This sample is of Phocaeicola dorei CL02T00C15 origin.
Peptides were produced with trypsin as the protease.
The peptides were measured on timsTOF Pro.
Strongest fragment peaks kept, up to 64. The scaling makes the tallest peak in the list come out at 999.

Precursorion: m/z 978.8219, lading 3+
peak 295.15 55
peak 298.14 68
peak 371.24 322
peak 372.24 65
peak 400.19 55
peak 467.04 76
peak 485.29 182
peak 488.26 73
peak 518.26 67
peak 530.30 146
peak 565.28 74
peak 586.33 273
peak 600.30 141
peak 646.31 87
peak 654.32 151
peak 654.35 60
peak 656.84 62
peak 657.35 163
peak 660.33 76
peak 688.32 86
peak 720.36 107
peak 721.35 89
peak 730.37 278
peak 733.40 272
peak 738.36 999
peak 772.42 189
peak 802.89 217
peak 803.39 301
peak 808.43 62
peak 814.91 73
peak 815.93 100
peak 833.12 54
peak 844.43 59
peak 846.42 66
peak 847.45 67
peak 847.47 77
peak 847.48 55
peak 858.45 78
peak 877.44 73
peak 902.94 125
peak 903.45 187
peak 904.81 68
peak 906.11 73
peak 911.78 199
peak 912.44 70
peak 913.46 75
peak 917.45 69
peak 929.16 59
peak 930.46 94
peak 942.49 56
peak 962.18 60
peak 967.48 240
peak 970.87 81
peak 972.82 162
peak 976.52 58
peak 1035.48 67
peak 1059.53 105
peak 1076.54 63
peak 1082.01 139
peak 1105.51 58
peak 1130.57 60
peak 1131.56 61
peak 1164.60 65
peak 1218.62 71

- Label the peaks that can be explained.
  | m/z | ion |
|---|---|
| 298.14 | EPA internal |
| 371.24 | y3 |
| 485.29 | y4 |
| 488.26 | y8^2 |
| 530.30 | b5 |
| 586.33 | y5 |
| 654.32 | y12^2 |
| 733.40 | y6 |
| 738.36 | y14^2 |
| 772.42 | b7 |
| 802.89 | y15^2 |
| 803.39 | y15^2 isotope |
| 847.45 | y7 |
| 902.94 | y17^2 |
| 903.45 | y17^2 isotope |
| 972.82 | precursor-H2O^3 |
| 1059.53 | b10 |
| 1076.54 | y9 |
| 1082.01 | y21^2 |
| 1130.57 | b11 |
| 1131.56 | b11 isotope |

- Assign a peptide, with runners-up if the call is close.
  LAPTFELTEGASIEPASGSTQNFTNPVR - 99%

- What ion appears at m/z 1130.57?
  What appears at m/z 1130.57 is b11, namely the first 11 residues (LAPTFELTEGA), charge 1+.

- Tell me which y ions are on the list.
  y3, y4, y5, y6, y7, y8, y9, y12, y14, y15, y17 and y21.